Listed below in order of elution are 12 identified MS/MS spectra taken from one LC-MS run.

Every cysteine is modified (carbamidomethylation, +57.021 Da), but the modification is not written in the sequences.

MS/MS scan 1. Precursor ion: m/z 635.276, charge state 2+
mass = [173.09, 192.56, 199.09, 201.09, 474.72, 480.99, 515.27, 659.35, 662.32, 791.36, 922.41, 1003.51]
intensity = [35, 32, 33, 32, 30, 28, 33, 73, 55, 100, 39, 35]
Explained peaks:
662.32,y6+
791.36,y7+
922.41,y8+
201.09,b2+
173.09,a2+
Proposed sequence: EAFMEDVESGR
Probability correct: 90%
Lower-ranked matches: n/a
Modifications: none | Monoisotopic mass: 1268.5343 Da

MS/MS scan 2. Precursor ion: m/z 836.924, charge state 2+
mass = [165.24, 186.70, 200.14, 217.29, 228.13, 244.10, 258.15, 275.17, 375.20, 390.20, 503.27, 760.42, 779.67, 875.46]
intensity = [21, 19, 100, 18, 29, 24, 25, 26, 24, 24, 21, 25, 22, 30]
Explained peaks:
275.17,y2+
390.20,y3+
760.42,y6+
875.46,y7+
228.13,b2+
258.15,y2-NH3+
200.14,a2+
244.10,internal NE
Proposed sequence: NLNEDLVDKEIDQK
Probability correct: 90%
Lower-ranked matches: n/a
Modifications: none | Monoisotopic mass: 1671.8315 Da

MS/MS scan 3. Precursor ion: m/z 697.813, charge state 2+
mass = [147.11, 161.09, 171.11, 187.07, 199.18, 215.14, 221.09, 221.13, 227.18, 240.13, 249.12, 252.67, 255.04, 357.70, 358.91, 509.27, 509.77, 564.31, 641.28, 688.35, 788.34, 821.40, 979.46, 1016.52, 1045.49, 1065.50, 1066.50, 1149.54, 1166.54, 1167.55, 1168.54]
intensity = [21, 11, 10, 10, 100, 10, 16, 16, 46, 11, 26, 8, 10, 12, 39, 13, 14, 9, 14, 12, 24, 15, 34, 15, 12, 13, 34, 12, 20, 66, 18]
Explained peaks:
147.11,y1+
641.28,y5+
788.34,y6+
1045.49,y9+
221.09,b2+
Proposed sequence: YGEGSIFYDESK
Probability correct: 90%
Lower-ranked matches: n/a
Modifications: none | Monoisotopic mass: 1393.6038 Da

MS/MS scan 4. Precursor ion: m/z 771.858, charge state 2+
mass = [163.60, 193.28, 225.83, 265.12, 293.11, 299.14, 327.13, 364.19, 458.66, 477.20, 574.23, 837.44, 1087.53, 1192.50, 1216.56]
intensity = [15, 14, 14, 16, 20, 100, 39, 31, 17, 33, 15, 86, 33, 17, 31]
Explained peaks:
837.44,y7+
1087.53,y9+
1216.56,y10+
327.13,b2+
299.14,a2+
265.12,internal YT
293.11,internal YE
477.20,internal ESYP
Proposed sequence: YYESYPYTDITK
Probability correct: 90%
Lower-ranked matches: n/a
Modifications: none | Monoisotopic mass: 1541.6926 Da

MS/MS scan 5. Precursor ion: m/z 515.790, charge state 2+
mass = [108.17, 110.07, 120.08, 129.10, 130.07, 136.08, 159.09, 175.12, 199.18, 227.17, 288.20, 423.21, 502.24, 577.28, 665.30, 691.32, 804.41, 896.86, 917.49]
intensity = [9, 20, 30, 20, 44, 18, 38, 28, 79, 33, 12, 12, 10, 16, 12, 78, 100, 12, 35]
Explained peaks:
175.12,y1+
288.20,y2+
577.28,y4+
691.32,y5+
804.41,y6+
917.49,y7+
227.17,b2+
199.18,a2+
Proposed sequence: ILINECLR
Probability correct: 99%
Lower-ranked matches: n/a
Modifications: only the fixed ones | Monoisotopic mass: 1029.5641 Da

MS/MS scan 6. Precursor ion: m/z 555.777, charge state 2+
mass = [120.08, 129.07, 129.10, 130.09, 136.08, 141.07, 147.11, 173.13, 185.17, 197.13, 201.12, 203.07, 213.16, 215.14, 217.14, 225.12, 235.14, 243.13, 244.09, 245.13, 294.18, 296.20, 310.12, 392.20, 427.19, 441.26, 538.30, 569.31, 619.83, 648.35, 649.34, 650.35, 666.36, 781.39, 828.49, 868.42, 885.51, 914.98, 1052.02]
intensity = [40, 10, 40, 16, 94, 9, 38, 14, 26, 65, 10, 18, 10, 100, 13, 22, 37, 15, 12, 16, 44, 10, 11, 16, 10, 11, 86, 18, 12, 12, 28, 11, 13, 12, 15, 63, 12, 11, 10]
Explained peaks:
147.11,y1+
294.18,y2+
441.26,y3+
538.30,y4+
666.36,y5+
781.39,y6+
868.42,y7+
243.13,b2+
129.10,y1-H2O+
130.09,y1-NH3+
649.34,y5-NH3+
225.12,b2-H2O+
427.19,b4-H2O+
215.14,a2+
173.13,internal LS-CO
201.12,internal LS
203.07,internal SD
217.14,internal PF-CO
244.09,internal DQ
245.13,internal PF
392.20,internal PFF
120.08,imm(F)
Proposed sequence: ELSDQPFFK
Probability correct: 99%
Lower-ranked matches: n/a
Modifications: none | Monoisotopic mass: 1109.5393 Da

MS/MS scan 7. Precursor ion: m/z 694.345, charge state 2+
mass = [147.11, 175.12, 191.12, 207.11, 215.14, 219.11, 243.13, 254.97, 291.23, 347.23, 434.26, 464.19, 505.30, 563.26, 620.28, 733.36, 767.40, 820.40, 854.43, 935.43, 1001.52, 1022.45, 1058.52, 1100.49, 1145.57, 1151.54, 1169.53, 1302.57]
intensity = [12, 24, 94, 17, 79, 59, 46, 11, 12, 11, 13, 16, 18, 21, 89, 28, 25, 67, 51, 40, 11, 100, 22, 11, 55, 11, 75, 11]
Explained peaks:
147.11,y1+
347.23,y3+
434.26,y4+
505.30,y5+
767.40,y7+
854.43,y8+
1058.52,y10+
1145.57,y11+
243.13,b2+
215.14,a2+
Proposed sequence: LESGFSFDASSIK
Probability correct: 99%
Lower-ranked matches: n/a
Modifications: none | Monoisotopic mass: 1386.6667 Da
Likely co-fragmented peptide: AFFSDSLGVCER [z=2] - y1+ 175.12, b2+ 219.11, y3+ 464.19, y4+ 563.26, y5+ 620.28, y6+ 733.36, y7+ 820.40, y8+ 935.43, y9+ 1022.45, y10+ 1169.53

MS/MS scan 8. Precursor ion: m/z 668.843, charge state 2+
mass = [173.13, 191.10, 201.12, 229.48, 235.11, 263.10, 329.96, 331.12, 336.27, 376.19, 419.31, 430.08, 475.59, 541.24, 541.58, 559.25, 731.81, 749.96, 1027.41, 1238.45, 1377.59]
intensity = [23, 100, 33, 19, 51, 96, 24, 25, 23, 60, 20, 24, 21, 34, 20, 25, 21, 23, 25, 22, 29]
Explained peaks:
191.10,y2+
263.10,b2+
376.19,b3+
235.11,a2+
173.13,internal LS-CO
201.12,internal LS
Proposed sequence: DFLLSQNQTVTA
Probability correct: 90%
Lower-ranked matches: n/a
Modifications: none | Monoisotopic mass: 1335.6670 Da

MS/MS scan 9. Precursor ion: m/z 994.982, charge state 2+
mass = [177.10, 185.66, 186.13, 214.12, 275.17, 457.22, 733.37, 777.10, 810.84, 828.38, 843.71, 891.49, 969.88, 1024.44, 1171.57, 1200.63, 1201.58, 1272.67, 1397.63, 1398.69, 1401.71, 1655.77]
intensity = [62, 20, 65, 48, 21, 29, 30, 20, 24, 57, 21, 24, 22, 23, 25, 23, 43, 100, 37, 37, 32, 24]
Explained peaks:
275.17,y2+
733.37,y6+
1272.67,y11+
1401.71,y12+
214.12,b2+
186.13,a2+
Proposed sequence: NVENMEPIETVESIEQK
Probability correct: 90%
Lower-ranked matches: n/a
Modifications: none | Monoisotopic mass: 1987.9408 Da

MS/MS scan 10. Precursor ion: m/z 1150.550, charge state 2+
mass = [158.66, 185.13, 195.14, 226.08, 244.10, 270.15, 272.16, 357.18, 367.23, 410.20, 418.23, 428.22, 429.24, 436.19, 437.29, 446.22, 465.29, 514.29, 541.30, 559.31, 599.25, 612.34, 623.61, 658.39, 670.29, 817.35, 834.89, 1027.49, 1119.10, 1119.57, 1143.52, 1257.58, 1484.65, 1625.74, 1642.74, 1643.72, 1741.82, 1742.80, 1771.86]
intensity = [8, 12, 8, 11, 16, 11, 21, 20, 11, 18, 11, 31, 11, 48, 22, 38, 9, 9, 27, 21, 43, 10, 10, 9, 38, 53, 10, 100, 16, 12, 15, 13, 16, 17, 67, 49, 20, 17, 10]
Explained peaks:
436.19,y3+
599.25,y4+
670.29,y5+
817.35,y6+
1027.49,y8+
1484.65,y12+
1642.74,y14+
446.22,b5+
559.31,b6+
658.39,b7+
244.10,b3-H2O+
357.18,b4-H2O+
428.22,b5-H2O+
541.30,b6-H2O+
418.23,a5+
185.13,internal LA
272.16,internal SLA
Proposed sequence: SSSLALVGTNNNDPIFAYCEK
Probability correct: 90%
Lower-ranked matches: n/a
Modifications: only the fixed ones | Monoisotopic mass: 2299.0791 Da

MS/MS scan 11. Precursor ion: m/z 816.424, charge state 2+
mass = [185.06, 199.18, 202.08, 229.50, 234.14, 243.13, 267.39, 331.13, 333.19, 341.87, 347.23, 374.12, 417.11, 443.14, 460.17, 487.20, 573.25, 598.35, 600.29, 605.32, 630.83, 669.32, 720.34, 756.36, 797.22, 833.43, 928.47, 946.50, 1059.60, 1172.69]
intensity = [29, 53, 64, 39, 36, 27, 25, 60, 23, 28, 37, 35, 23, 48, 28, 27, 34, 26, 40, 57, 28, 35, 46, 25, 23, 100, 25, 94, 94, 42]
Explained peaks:
234.14,y2+
347.23,y3+
605.32,y5+
720.34,y6+
833.43,y7+
946.50,y8+
1059.60,y9+
1172.69,y10+
202.08,b2+
331.13,b3+
460.17,b4+
573.25,b5+
185.06,b2-NH3+
443.14,b4-NH3+
669.32,b6-NH3+
243.13,internal EL
374.12,internal DEE
487.20,internal IDEE
Proposed sequence: SNEELLIIDEELSK
Probability correct: 99%
Lower-ranked matches: n/a
Modifications: none | Monoisotopic mass: 1630.8301 Da

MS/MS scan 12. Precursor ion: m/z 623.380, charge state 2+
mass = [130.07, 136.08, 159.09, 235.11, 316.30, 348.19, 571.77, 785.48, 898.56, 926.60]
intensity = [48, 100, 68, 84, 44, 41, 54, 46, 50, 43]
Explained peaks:
785.48,y7+
898.56,y8+
235.11,b2+
348.19,b3+
136.08,imm(Y)
Proposed sequence: YAILTLDPIVK
Probability correct: 90%
Lower-ranked matches: n/a
Modifications: none | Monoisotopic mass: 1244.7380 Da

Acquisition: Proteins were proteolysed with trypsin. Fragmentation mode: HCD.